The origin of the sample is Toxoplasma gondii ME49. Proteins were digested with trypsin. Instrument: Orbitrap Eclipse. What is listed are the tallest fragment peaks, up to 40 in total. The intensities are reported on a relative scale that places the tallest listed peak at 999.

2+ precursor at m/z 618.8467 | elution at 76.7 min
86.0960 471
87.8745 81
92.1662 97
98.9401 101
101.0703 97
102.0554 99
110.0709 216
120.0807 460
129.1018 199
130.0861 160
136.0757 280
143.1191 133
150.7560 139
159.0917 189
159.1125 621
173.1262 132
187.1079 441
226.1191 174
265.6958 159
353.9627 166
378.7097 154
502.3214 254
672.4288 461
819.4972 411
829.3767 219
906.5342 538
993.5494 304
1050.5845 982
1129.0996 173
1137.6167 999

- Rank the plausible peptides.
  VSGSSFAVELLK
Probability correct: 99%

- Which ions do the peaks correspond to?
  86.0960,immonium L/I
102.0554,immonium E
120.0807,immonium F
129.1018,y1-H2O
130.0861,y1-NH3
159.1125,a2
187.1079,b2
226.1191,b3-H2O
502.3214,y4
672.4288,y6
819.4972,y7
906.5342,y8
1050.5845,y10
1137.6167,y11

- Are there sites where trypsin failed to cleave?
  Missed sites: 0.

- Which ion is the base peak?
  The ion y11 accounts for m/z 1137.6167: the last 11 residues (SGSSFAVELLK), charge 1+.